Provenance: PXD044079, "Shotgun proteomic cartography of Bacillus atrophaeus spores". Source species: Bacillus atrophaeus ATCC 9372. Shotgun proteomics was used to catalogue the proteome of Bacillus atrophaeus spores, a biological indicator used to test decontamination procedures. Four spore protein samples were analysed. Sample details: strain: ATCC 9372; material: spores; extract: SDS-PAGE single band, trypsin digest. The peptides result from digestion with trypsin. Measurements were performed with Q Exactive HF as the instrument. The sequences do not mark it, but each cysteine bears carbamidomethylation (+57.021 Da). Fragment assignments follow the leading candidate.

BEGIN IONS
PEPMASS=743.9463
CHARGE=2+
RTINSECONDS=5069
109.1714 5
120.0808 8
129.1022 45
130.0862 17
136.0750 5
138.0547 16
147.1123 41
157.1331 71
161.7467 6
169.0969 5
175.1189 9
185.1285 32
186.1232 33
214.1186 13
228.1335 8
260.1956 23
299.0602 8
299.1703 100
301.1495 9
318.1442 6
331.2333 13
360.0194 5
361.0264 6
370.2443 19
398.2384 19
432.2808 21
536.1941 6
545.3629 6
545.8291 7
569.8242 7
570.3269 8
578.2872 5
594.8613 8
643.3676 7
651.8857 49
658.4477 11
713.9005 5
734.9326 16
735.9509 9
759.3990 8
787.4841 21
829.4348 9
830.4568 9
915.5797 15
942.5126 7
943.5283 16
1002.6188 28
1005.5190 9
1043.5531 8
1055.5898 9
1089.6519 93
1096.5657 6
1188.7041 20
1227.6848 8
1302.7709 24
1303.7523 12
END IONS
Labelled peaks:
  147.1123 y1
  260.1956 y2
  331.2333 y3
  432.2808 y4
  545.3629 y5
  658.4477 y6
  787.4841 y7
  915.5797 y8
  1002.6188 y9
  1089.6519 y10
  1188.7041 y11
  594.8613 y11++
  1302.7709 y12
  651.8857 y12++
  185.1285 b2
  299.1703 b3
  398.2384 b4
  829.4348 b8
  942.5126 b9
  1055.5898 b10
  1227.6848 b12
  129.1022 y1-H2O
  130.0862 y1-NH3
  643.3676 y12-NH3++
  569.8242 b11-H2O++
  570.3269 b11-NH3++
  157.1331 a2
  370.2443 a4
  734.9326 precursor-H2O++
  186.1232 int. NV-CO
  214.1186 int. NV
  228.1335 int. IN
  301.1495 int. NVS
Match: AINVSSKEILTALK, 99%
PTMs: none; Calculated monoisotopic mass: 1485.8766 Da; Bond coverage: 12 of 13; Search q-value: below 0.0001; Species: Bacillus atrophaeus; Precursor neutral mass: 1485.878 Da; Order not fixed by the main ion series: A1-I2